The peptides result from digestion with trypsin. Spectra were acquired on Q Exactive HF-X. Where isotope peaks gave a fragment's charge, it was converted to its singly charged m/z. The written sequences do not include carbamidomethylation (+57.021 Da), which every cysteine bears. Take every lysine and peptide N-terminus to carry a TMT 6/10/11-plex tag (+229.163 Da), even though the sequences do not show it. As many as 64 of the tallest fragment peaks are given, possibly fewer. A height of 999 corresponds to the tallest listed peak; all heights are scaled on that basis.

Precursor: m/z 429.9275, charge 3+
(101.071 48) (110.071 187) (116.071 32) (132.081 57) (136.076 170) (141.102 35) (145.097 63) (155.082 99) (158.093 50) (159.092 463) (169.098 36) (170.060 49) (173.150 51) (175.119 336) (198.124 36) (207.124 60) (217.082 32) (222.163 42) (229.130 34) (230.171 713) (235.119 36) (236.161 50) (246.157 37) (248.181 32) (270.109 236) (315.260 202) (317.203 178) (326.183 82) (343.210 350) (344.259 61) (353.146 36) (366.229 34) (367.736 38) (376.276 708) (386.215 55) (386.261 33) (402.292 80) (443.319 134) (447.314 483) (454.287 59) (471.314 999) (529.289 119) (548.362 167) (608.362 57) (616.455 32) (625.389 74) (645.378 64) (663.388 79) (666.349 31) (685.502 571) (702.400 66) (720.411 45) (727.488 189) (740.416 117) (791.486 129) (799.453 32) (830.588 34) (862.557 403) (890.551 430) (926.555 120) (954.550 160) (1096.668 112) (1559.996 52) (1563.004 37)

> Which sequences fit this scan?
LQPGDTAK
Posterior probability: 0.99
Other possibilities: -

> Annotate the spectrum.
101.071 is Q immonium | 230.171 is intact tag | 270.109 is int PGD | 315.260 is a1 | 376.276 is y1 | 443.319 is a2 | 447.314 is y2 | 454.287 is b2-NH3 | 471.314 is b2 | 548.362 is y3 | 608.362 is b4-NH3 | 625.389 is b4 | 645.378 is y4-H2O | 663.388 is y4 | 702.400 is y5-H2O | 720.411 is y5 | 740.416 is b5 | 799.453 is y6-H2O

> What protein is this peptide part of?
Pre-mRNA-processing factor 6 (PRPF6, O94906), residues 352 to 359.

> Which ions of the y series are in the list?
y1, y2, y3, y4 and y5.

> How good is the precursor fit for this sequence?
The deviation from the calculated m/z of 429.9273 is +0.5 ppm.

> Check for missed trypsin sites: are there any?
Count: 0.